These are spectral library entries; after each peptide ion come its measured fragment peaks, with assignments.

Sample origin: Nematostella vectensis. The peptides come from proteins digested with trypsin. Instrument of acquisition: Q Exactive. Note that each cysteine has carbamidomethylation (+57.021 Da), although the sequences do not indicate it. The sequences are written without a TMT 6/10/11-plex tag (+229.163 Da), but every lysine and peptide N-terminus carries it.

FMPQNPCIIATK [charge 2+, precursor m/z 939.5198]
[100.103,2]
[101.071,4] (immonium Q)
[110.071,3]
[115.086,6]
[120.080,4] (immonium F)
[136.075,4]
[140.046,4]
[158.135,3]
[175.118,3]
[176.159,16]
[188.159,9]
[226.117,12] (internal PQ)
[229.166,2]
[230.169,100] (whole tag)
[243.107,2] (internal QN)
[248.180,3]
[258.089,9] (internal PC)
[281.123,2]
[312.165,2]
[340.160,16] (internal PQN)
[349.242,27] (a1)
[371.173,8] (internal PCI)
[372.131,3] (internal NPC)
[376.274,29] (y1)
[377.237,89] (b1)
[477.321,27] (y2)
[480.282,19] (a2)
[484.257,5] (internal PCII)
[485.216,2] (internal NPCI)
[508.276,72] (b2)
[548.357,42] (y3)
[555.296,3] (internal PCIIA)
[597.244,2] (internal PQNPC)
[661.441,20] (y4)
[682.330,3]
[705.390,6] (a4)
[710.326,4] (internal PQNPCI)
[733.387,12] (b4)
[774.527,7] (y5)
[792.441,5]
[819.431,7] (a5)
[823.408,2]
[847.429,23] (b5)
[931.009,4] (precursor-NH3^2+)
[931.505,12]
[934.557,3] (y6)
[1031.607,35] (y7)
[1104.511,5] (b7)
[1145.649,8] (y8)
[1189.597,3] (a8)
[1217.595,3] (b8)
[1218.594,6]
[1256.693,2]
[1274.702,2]
[1284.677,4]
[1330.672,3] (b9)
[1353.743,2] (y10-NH3)
[1370.757,18] (y10)
[1402.717,4]
[1502.799,7]
[1503.752,2]
[1649.855,4]
[1703.874,3]
[1720.905,12]
Est. probability: 0.99

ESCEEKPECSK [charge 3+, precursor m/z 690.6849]
[100.103,2]
[102.055,2] (immonium E)
[133.042,3] (immonium C(cam))
[136.075,4]
[140.046,3]
[158.135,11]
[175.118,3]
[176.159,13]
[188.159,7]
[230.169,62] (whole tag)
[248.179,3]
[313.242,2]
[329.237,2]
[331.216,7] (a1)
[359.211,12] (b1)
[376.273,7] (y1)
[425.217,2] (y5^2+)
[443.279,2]
[446.242,4] (b2)
[463.305,6] (y2)
[473.326,7]
[597.354,2]
[599.359,2]
[606.272,3] (b3)
[623.335,10] (y3)
[659.379,4]
[707.320,3] (a4)
[720.333,3]
[735.314,7] (b4)
[752.377,3] (y4)
[836.361,3] (a5)
[849.429,32] (y5)
[864.354,9] (b5)
[881.382,4]
[947.451,2]
[956.458,19]
[1036.493,2]
[1049.562,4]
[1063.493,2]
[1064.484,9]
[1193.615,10] (a6)
[1206.685,12] (y6)
[1221.611,20] (b6)
[1290.575,2]
[1335.732,4] (y7)
[1419.712,2] (a8)
[1447.703,6] (b8)
[1464.768,2] (y8)
[1554.703,3]
[1555.674,2]
[1607.731,3] (b9)
[1624.793,3] (y9)
[1711.830,8] (y10)
[1737.759,3]
[1753.799,2]
[1755.779,14]
[1821.904,2]
[1840.873,8]
[1882.885,2]
[1894.889,11]
[1912.906,100]
[1941.910,3]
[1979.018,3]
[2052.023,8]
Est. probability: 0.99